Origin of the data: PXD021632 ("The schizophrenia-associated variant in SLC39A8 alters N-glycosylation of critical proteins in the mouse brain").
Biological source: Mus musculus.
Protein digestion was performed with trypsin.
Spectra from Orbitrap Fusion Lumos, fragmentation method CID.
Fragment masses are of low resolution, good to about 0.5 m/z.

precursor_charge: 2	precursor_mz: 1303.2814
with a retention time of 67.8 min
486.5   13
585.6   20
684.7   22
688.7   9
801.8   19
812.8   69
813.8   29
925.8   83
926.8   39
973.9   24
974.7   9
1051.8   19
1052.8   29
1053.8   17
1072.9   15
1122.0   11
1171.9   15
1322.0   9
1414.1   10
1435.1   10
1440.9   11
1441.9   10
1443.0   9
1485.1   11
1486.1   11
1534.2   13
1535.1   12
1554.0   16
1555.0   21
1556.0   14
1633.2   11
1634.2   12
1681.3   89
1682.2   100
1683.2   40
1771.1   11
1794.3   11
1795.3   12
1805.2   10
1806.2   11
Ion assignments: 1682.2 is y14 isotope, 1681.3 is y14, 925.8 is b7, 812.8 is b6, 926.8 is b7 isotope, 813.8 is b6 isotope, 973.9 is y7, 684.7 is b5, 585.6 is b4, 801.8 is y5, 1171.9 is y9, 1072.9 is y8, 486.5 is b3, 1534.2 is b13, 1795.3 is y15 isotope, 1535.1 is b13 isotope, 1634.2 is b14 isotope, 1122.0 is b9, 1485.1 is y12, 1794.3 is y15, 1806.2 is b16 isotope, 1486.1 is y12 isotope, 1633.2 is b14, 1414.1 is y11, 1805.2 is b16, 1435.1 is b12, 688.7 is y4, 974.7 is y7 isotope, 1322.0 is b11
Putative IDs:
1. [TMT6plex]-AGQVVQIPVAEIVVGDIAQIK[TMT6plex] (confidence 99%)
Mods: a TMT 6/10/11-plex tag on the N-terminus and a TMT 6/10/11-plex tag on K21
Molecular formula: C113[13C]8H207N27[15N]2O33
Theoretical neutral mass: 2604.5620 Da
Explained intensity: 78%
Backbone bonds with an ion: 13 of 20
Source protein: Plasma membrane calcium-transporting ATPase 2 (Atp2b2, Q9R0K7)
Observed mass: 2604.548 Da
Residues the ladder does not order: A1-Q3, P8-V9, G15-D16, A18-K21